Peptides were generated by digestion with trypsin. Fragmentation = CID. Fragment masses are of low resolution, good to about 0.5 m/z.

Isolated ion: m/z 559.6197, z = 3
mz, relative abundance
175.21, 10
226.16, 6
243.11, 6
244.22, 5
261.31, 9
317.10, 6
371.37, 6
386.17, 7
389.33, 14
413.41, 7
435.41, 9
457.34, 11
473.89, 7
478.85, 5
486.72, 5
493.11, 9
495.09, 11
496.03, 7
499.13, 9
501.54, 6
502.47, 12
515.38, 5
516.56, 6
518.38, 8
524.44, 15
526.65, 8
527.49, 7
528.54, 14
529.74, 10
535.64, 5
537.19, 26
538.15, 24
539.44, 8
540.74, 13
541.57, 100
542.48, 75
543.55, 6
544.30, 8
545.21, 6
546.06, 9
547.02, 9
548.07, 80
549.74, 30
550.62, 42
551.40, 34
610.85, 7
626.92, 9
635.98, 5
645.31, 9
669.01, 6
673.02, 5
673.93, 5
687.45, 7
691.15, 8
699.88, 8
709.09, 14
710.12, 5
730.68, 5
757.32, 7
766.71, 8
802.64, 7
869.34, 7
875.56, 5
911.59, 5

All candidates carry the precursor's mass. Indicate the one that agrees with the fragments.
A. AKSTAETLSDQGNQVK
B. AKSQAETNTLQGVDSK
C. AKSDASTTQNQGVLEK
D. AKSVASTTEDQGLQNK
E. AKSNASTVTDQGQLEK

Answer: D
For the b and y ions, the match counts are 8 for A, 3 for B, 6 for C, 14 for D and 2 for E.

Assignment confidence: secure
Identified fragments: 261.31 (y(2)), 389.33 (y(3)), 502.47 (y(4)), 687.45 (y(6)), 802.64 (y(7)), 610.85 (y(11)^2), 457.34 (b(5)), 544.30 (b(6)), 875.56 (b(9)), 709.09 (b(14)^2), 371.37 (y(3)-H2O), 541.57 (y(5)-H2O), 645.31 (b(13)^2 or b(7))